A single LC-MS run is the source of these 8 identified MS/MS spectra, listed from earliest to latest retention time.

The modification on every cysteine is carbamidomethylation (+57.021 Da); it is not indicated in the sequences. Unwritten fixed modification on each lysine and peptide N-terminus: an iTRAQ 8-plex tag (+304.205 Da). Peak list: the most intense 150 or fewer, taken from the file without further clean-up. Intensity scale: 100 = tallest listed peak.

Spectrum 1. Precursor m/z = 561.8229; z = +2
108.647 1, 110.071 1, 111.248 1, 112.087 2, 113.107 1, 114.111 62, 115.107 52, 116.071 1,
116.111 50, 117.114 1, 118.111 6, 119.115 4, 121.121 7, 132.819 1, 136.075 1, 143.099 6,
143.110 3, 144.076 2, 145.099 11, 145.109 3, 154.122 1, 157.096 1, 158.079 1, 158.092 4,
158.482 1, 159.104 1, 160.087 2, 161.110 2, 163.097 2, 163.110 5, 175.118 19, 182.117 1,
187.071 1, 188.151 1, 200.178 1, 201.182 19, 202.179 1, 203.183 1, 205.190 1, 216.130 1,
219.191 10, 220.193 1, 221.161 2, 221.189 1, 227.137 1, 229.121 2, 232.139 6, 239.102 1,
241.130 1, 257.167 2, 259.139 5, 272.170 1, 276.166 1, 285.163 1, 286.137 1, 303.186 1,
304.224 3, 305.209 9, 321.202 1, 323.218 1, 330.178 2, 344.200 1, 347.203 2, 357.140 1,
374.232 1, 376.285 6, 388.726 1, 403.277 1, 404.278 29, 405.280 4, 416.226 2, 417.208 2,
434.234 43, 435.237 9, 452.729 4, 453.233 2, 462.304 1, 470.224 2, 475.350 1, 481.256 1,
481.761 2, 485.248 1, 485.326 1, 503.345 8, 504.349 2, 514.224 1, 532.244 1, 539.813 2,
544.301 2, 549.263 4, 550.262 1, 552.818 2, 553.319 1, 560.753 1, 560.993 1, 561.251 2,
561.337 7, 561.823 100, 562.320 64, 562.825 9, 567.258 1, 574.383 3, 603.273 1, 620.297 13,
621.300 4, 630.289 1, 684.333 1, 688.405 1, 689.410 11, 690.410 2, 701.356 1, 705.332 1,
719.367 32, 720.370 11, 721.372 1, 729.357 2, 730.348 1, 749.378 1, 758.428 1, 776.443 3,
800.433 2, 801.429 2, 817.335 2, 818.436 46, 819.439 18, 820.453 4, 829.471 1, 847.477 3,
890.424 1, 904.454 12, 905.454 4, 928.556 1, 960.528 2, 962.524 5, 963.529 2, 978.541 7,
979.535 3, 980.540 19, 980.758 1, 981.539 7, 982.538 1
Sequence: VVADSATR
Posterior probability: 99%
Alternative assignments: nothing close
Monoisotopic mass: 1121.6347 Da | Cleavages seen: 7 of 7 | Taxon: Penaeus vannamei
What each peak is:
* 561.823 = precursor^2+
* 562.320 = precursor^2+ iso1
* 114.111 = reporter ion
* 115.107 = reporter ion
* 116.111 = reporter ion
* 434.234 = y4
* 719.367 = y7
* 404.278 = b1
* 175.118 = y1
* 620.297 = y6
* 689.410 = b4
* 720.370 = y7 iso1
* 562.825 = precursor^2+ iso2
* 435.237 = y4 iso1
* 305.209 = cleaved tag
* 503.345 = b2
* 121.121 = reporter ion
* 376.285 = a1
* 118.111 = reporter ion
* 259.139 = y2-17
* 119.115 = reporter ion
* 549.263 = y5
* 405.280 = b1 iso1
* 158.092 = y1-17
* 621.300 = y6 iso1
* 847.477 = b6
* 574.383 = b3
* 776.443 = b5
* 690.410 = b4 iso1
* 112.087 = R-17 immonium
* 552.818 = precursor-18^2+
* 416.226 = y4-18
* 347.203 = y3
* 504.349 = b2 iso1
* 417.208 = y4-17
* 330.178 = y3-17
* 276.166 = y2
* 117.114 = reporter ion
* 758.428 = b5-18
* 721.372 = y7 iso2
* 829.471 = b6-18
* 286.137 = internal VAD
* 553.319 = precursor-18^2+ iso1
* 603.273 = y6-17
* 701.356 = y7-18
* 475.350 = a2
* 187.071 = internal AD
* 550.262 = y5 iso1
* 113.107 = reporter ion

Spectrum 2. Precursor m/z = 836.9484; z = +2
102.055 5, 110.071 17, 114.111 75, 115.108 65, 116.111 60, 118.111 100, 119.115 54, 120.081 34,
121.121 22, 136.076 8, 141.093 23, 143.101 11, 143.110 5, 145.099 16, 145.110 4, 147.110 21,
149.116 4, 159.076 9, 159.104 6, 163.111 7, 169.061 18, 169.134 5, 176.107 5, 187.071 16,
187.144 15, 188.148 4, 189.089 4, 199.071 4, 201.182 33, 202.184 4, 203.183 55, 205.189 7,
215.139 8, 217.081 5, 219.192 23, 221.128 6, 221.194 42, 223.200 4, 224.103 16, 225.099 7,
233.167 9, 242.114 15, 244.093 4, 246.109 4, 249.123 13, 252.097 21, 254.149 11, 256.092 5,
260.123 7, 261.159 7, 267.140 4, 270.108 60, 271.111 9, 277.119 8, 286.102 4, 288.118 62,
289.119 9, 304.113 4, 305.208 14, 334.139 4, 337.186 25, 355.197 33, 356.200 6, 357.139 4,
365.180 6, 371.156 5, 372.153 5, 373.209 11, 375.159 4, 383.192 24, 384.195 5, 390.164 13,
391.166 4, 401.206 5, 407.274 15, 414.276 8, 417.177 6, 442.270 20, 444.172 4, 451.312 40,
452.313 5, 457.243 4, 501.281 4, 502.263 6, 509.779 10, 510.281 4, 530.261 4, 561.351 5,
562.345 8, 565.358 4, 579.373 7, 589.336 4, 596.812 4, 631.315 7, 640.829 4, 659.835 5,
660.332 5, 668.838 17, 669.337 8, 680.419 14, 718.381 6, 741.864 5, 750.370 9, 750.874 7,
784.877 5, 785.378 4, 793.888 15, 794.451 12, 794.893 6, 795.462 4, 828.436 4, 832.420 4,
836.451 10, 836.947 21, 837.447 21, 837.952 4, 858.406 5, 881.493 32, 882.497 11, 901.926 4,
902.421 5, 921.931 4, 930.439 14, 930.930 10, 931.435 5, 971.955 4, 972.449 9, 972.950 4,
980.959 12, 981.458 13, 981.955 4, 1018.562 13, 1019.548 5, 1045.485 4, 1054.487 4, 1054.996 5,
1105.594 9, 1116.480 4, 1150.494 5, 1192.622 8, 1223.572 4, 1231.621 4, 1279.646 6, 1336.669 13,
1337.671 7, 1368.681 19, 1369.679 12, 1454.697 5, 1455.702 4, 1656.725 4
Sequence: HFENEFNK
Posterior probability: 85%
Alternative assignments: nothing close
Monoisotopic mass: 1671.8830 Da | Cleavages seen: 6 of 7 | Taxon: Penaeus vannamei
What each peak is:
* 118.111 = reporter ion
* 114.111 = reporter ion
* 115.108 = reporter ion
* 116.111 = reporter ion
* 119.115 = reporter ion
* 451.312 = y1
* 121.121 = reporter ion
* 837.447 = precursor^2+ iso1
* 836.947 = precursor^2+
* 442.270 = b1
* 110.071 = H immonium
* 414.276 = a1
* 718.381 = b3
* 102.055 = E immonium
* 452.313 = y1 iso1
* 1231.621 = y7
* 828.436 = precursor-17^2+
* 837.952 = precursor^2+ iso2
* 589.336 = b2
* 832.420 = b4
* 565.358 = y2

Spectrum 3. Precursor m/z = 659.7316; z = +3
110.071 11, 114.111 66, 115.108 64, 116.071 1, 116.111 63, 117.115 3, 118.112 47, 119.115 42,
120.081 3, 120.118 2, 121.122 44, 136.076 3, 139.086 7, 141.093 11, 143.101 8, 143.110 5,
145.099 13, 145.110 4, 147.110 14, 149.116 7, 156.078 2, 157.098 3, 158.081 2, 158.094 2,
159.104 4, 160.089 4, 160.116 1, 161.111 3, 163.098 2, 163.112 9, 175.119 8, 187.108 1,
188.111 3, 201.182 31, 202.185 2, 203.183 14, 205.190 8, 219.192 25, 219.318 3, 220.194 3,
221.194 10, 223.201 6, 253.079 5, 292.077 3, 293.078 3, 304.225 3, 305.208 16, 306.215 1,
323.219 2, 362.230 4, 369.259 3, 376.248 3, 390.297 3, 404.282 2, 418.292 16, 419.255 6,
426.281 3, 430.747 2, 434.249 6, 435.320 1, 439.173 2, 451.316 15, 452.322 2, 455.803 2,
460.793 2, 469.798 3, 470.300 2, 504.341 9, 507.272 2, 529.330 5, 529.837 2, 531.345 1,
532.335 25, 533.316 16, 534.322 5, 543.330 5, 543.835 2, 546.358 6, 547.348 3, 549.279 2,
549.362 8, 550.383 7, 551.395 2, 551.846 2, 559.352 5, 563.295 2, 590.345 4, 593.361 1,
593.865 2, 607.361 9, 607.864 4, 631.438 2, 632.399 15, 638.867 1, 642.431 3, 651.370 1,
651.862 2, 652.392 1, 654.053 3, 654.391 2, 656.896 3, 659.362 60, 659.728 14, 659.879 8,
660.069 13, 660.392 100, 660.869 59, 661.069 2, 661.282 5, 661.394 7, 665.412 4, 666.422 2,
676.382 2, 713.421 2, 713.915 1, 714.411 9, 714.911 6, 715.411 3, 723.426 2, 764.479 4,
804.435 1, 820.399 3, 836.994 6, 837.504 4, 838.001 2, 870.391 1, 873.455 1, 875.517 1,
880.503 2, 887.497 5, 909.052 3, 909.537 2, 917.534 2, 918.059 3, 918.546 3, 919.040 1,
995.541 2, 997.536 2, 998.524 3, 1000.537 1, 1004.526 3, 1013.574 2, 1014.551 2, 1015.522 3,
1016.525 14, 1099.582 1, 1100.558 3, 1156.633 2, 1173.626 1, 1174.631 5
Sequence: KNSFQVDVK
Posterior probability: 90%
Alternative assignments: nothing close
Monoisotopic mass: 1976.1823 Da | Cleavages seen: 8 of 8 | Taxon: Penaeus vannamei
What each peak is:
* 114.111 = reporter ion
* 115.108 = reporter ion
* 116.111 = reporter ion
* 118.112 = reporter ion
* 121.122 = reporter ion
* 119.115 = reporter ion
* 451.316 = y1
* 714.411 = b7^2+
* 607.361 = b5^2+
* 550.383 = y2
* 714.911 = b7^2+ iso1
* 543.330 = b4^2+
* 665.412 = y3
* 607.864 = b5^2+ iso1
* 764.479 = y4
* 426.281 = b2^2+
* 369.259 = b1^2+
* 715.411 = b7^2+ iso2
* 469.798 = b3^2+
* 117.115 = reporter ion
* 656.896 = b6^2+
* 654.053 = precursor-17^3+
* 654.391 = precursor-17^3+ iso1
* 460.793 = b3-18^2+
* 470.300 = b3^2+ iso1
* 452.322 = y1 iso1
* 120.118 = reporter ion
* 666.422 = y3 iso1
* 543.835 = b4^2+ iso1
* 875.517 = y5-17

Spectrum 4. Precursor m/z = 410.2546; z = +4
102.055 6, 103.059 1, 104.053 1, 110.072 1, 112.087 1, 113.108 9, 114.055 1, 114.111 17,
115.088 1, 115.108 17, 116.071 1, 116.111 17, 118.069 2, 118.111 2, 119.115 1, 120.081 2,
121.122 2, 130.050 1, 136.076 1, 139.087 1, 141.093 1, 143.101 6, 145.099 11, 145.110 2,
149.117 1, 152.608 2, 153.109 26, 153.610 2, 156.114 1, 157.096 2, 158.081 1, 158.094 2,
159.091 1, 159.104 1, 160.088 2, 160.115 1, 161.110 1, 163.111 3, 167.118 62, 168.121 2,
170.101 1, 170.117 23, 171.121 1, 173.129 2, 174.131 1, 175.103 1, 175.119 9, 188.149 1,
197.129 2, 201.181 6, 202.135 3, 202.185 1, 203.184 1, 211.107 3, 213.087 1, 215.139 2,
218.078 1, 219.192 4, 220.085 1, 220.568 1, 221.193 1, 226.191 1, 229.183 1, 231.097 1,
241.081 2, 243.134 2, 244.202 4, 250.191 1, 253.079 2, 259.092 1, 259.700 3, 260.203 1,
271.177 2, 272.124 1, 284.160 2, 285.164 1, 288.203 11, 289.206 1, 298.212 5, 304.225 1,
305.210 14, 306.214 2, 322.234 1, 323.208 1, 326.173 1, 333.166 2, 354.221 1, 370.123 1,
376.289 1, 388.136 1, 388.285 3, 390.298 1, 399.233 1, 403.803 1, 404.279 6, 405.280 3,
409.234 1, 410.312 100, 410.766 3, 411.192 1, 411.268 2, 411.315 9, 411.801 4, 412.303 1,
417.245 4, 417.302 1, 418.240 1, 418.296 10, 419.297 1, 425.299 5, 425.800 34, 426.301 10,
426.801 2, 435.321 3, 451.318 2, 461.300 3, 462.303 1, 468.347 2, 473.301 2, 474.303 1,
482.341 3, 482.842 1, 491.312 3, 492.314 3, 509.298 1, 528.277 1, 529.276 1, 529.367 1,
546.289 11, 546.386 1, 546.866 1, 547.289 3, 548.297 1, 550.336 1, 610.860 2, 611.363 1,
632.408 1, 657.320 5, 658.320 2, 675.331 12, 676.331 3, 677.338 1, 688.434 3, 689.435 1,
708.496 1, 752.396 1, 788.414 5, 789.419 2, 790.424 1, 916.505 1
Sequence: LKLEEEIR
Posterior probability: 85%
Alternative assignments: LKIEEEIR (prob. 15%)
Mass alone cannot separate the I and L versions.
Monoisotopic mass: 1636.9973 Da | Cleavages seen: 7 of 7
What each peak is for the leading candidate:
* 425.800 = b2^2+
* 116.111 = reporter ion
* 114.111 = reporter ion
* 115.108 = reporter ion
* 305.210 = cleaved tag
* 675.331 = y5
* 546.289 = y4
* 288.203 = y2
* 426.301 = b2^2+ iso1
* 418.296 = b1
* 175.119 = y1
* 113.108 = reporter ion
* 102.055 = E immonium
* 788.414 = y6
* 657.320 = y5-18
* 417.245 = y3
* 547.289 = y4 iso1
* 482.341 = b3^2+
* 676.331 = y5 iso1
* 426.801 = b2^2+ iso2
* 121.122 = reporter ion
* 610.860 = y7^2+
* 118.111 = reporter ion
* 789.419 = y6 iso1
* 158.094 = y1-17
* 306.214 = cleaved tag iso1
* 658.320 = y5-18 iso1
* 271.177 = y2-17
* 528.277 = y4-18
* 611.363 = y7^2+ iso1
* 482.842 = b3^2+ iso1
* 419.297 = b1 iso1
* 119.115 = reporter ion
* 390.298 = a1
* 289.206 = y2 iso1
* 546.866 = b4^2+
* 529.276 = y4-18 iso1
* 370.123 = internal EEE-18
* 399.233 = y3-18
* 103.059 = E immonium iso1
* 388.136 = internal EEE
* 790.424 = y6 iso2
* 548.297 = y4 iso2
* 112.087 = R-17 immonium
* 677.338 = y5 iso2

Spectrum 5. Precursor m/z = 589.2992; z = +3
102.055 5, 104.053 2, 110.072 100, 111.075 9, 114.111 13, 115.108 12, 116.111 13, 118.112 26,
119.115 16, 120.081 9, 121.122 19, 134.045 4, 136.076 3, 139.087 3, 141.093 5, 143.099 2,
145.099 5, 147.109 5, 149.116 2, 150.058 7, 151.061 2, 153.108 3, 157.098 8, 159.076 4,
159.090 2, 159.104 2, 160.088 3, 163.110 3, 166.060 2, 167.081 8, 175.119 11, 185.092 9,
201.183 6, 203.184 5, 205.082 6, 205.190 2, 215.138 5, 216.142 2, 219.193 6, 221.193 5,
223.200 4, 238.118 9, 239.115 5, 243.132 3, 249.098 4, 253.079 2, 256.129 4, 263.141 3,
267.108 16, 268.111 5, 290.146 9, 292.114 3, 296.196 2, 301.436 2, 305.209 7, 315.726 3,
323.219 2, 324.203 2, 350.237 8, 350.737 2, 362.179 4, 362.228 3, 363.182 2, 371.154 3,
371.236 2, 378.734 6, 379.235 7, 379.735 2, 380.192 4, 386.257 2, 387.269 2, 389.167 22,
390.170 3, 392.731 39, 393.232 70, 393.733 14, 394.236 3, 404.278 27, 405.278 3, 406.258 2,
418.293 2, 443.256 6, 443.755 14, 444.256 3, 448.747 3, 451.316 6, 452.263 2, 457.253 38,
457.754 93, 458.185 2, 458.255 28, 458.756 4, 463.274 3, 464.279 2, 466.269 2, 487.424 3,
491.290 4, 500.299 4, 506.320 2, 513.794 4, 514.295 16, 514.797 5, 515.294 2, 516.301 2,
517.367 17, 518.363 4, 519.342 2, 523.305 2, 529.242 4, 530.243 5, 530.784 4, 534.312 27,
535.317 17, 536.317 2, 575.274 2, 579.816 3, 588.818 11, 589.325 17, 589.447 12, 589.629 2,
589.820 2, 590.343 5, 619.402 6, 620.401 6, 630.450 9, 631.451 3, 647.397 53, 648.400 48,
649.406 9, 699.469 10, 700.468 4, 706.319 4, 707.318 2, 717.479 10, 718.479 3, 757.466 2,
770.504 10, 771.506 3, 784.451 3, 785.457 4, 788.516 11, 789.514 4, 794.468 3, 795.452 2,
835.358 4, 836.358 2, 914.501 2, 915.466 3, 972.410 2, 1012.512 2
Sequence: TLQFHEMGLDDR
Posterior probability: 99%
Alternative assignments: nothing close
Monoisotopic mass: 1764.8772 Da | Cleavages seen: 9 of 11 | Taxon: Penaeus vannamei
What each peak is:
* 110.072 = H immonium
* 457.754 = b5-17^2+
* 647.397 = b3
* 457.253 = b5-18^2+
* 458.255 = b5-17^2+ iso1
* 118.112 = reporter ion
* 121.122 = reporter ion
* 119.115 = reporter ion
* 116.111 = reporter ion
* 114.111 = reporter ion
* 115.108 = reporter ion
* 175.119 = y1
* 111.075 = H immonium iso1
* 290.146 = y2
* 305.209 = cleaved tag
* 619.402 = a3
* 102.055 = E immonium
* 835.358 = y7
* 706.319 = y6
* 458.756 = b5-17^2+ iso2
* 530.784 = b6^2+
* 794.468 = b4
* 406.258 = b1
* 836.358 = y7 iso1
* 575.274 = y5
* 519.342 = b2
* 104.053 = M immonium
* 914.501 = b5-17
* 466.269 = b5^2+
* 972.410 = y8
* 707.318 = y6 iso1

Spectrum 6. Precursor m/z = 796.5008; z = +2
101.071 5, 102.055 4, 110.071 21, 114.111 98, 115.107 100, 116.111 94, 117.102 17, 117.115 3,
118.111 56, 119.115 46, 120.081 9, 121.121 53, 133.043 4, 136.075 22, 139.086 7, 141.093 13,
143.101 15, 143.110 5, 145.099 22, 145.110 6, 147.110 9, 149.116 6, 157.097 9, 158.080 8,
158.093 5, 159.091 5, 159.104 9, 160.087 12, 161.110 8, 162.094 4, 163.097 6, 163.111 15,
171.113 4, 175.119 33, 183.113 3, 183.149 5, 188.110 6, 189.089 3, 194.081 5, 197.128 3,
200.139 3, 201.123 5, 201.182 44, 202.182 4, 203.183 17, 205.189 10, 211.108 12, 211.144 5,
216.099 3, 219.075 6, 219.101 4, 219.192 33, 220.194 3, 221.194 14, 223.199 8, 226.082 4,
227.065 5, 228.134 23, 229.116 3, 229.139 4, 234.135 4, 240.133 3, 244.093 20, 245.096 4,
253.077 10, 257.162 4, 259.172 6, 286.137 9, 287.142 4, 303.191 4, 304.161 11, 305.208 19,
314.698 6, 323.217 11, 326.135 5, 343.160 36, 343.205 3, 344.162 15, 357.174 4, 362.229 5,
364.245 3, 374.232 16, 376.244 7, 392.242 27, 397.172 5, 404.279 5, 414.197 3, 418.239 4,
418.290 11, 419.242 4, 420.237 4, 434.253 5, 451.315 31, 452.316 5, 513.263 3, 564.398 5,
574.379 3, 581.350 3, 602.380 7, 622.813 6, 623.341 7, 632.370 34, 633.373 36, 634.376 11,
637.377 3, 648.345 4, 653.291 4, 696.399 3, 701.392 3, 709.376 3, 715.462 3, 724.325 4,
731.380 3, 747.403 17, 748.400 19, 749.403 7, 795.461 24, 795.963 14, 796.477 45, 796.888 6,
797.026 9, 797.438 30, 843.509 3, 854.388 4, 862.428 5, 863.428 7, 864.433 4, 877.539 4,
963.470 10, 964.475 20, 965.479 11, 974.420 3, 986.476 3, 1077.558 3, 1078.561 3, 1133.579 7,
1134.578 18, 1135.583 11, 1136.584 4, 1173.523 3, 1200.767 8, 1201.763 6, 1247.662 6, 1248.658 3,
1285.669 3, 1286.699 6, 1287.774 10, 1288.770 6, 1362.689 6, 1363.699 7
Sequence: SPLLQGGALK
Posterior probability: 90%
Alternative assignments: nothing close
Monoisotopic mass: 1590.9919 Da | Cleavages seen: 6 of 9 | Taxon: Penaeus vannamei
What each peak is:
* 115.107 = reporter ion
* 114.111 = reporter ion
* 116.111 = reporter ion
* 118.111 = reporter ion
* 121.121 = reporter ion
* 119.115 = reporter ion
* 451.315 = y1
* 392.242 = b1
* 117.102 = reporter ion
* 1200.767 = y9
* 602.380 = b3
* 1201.763 = y9 iso1
* 564.398 = y2
* 101.071 = Q immonium
* 452.316 = y1 iso1
* 877.539 = y6
* 574.379 = a3
* 364.245 = a1
* 715.462 = b4
* 843.509 = b5
* 117.115 = reporter ion

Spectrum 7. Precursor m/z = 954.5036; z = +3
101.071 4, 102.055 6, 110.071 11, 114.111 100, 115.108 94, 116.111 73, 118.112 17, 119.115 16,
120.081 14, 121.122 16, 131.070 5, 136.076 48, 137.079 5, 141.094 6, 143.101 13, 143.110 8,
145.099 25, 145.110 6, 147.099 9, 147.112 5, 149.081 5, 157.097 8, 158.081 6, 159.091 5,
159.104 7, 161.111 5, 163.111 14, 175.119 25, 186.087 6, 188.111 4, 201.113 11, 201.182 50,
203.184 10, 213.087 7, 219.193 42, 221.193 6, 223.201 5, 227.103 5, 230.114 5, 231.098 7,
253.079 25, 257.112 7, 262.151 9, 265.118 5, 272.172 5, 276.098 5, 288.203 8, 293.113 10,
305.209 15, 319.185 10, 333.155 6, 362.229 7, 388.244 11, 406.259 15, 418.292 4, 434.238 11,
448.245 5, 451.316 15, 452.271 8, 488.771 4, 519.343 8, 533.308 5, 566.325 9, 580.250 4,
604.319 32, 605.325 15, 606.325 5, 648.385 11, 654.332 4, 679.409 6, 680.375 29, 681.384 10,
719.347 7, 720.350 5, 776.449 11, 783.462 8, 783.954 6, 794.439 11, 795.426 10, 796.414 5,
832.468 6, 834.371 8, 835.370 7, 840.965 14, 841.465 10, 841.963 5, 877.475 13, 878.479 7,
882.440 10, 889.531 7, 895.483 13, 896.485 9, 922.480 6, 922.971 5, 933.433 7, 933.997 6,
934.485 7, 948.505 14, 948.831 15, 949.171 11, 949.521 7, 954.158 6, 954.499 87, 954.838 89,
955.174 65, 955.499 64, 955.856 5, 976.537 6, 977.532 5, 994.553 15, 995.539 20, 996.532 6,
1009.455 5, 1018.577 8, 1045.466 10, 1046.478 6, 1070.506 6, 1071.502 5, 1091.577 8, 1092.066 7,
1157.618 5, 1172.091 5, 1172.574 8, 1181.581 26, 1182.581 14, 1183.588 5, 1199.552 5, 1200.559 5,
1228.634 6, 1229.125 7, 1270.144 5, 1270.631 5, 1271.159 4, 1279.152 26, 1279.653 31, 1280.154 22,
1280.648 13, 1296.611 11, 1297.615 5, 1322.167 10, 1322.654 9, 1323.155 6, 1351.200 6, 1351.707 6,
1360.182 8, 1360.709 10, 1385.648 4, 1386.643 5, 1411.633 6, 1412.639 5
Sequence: TIEQLEKDDGELSDFVSTAR
Posterior probability: 99%
Alternative assignments: nothing close
Monoisotopic mass: 2860.4916 Da | Cleavages seen: 15 of 19 | Taxon: Penaeus vannamei
What each peak is:
* 114.111 = reporter ion
* 115.108 = reporter ion
* 116.111 = reporter ion
* 680.375 = y6
* 1181.581 = y11
* 175.119 = y1
* 118.112 = reporter ion
* 121.122 = reporter ion
* 119.115 = reporter ion
* 406.259 = b1
* 948.831 = precursor-18^3+ iso1
* 1182.581 = y11 iso1
* 948.505 = precursor-18^3+
* 840.965 = b9^2+
* 1296.611 = y12
* 648.385 = b3
* 776.449 = b4
* 434.238 = y4
* 949.171 = precursor-18^3+ iso2
* 882.440 = y8
* 681.384 = y6 iso1
* 841.465 = b9^2+ iso1
* 783.462 = b8^2+
* 519.343 = b2
* 1091.577 = b14^2+
* 1018.577 = b6
* 889.531 = b5
* 102.055 = E immonium
* 1228.634 = y19^2+
* 933.997 = b11^2+
* 922.480 = y14^2+
* 1411.633 = y13
* 832.468 = b9-17^2+
* 1297.615 = y12 iso1
* 1412.639 = y13 iso1
* 533.308 = y5
* 1183.588 = y11 iso2
* 1172.091 = y18^2+
* 841.963 = b9^2+ iso2
* 101.071 = Q immonium

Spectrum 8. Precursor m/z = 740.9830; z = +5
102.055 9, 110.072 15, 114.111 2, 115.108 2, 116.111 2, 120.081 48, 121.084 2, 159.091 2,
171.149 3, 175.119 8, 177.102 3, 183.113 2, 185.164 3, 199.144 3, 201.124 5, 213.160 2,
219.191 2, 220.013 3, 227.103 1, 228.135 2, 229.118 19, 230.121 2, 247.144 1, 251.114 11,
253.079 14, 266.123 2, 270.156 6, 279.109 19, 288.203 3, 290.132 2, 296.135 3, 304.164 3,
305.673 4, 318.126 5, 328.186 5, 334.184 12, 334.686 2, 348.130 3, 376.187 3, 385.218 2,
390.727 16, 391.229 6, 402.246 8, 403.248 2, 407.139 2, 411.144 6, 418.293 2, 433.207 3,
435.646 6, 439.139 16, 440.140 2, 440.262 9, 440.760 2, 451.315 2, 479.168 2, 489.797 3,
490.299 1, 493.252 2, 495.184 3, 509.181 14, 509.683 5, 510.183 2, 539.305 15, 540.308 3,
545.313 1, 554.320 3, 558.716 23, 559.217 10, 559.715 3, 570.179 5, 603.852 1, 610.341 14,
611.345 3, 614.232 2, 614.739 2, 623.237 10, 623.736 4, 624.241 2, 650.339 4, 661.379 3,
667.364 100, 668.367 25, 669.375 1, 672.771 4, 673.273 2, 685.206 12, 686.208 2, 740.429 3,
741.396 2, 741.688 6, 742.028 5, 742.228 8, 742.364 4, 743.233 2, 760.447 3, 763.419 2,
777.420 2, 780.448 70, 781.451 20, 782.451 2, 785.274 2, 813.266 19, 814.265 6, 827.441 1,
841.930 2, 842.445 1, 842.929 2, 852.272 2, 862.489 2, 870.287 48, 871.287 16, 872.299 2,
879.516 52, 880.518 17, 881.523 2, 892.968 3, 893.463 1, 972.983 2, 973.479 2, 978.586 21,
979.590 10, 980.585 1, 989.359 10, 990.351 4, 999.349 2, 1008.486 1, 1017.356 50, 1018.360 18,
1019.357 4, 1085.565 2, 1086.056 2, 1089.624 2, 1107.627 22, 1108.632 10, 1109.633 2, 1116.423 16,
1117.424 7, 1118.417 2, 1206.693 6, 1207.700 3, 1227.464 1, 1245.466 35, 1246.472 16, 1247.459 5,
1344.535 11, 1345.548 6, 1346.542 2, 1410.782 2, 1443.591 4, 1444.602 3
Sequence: LDQVVQEAETDPEFLEGINKEQFEER
Posterior probability: 90%
Alternative assignments: nothing close
Monoisotopic mass: 3699.8729 Da | Cleavages seen: 8 of 25 | Taxon: Penaeus vannamei
What each peak is:
* 102.055 = E immonium
* 175.119 = y1
* 433.207 = y3
* 760.447 = b4
* 661.379 = b3
* 304.164 = y2
* 114.111 = reporter ion
* 841.930 = y11^2+
* 777.420 = y10^2+
* 115.108 = reporter ion
* 116.111 = reporter ion
* 418.293 = b1

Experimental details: This sample is of Penaeus vannamei origin. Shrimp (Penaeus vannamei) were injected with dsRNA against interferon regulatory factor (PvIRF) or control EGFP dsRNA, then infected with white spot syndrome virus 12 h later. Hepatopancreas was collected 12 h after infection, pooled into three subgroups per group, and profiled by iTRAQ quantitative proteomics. The sample: material: hepatopancreas; treatment: white spot syndrome virus infection; time: 12 h post infection. Proteins were digested with trypsin. Data were collected on Q Exactive HF.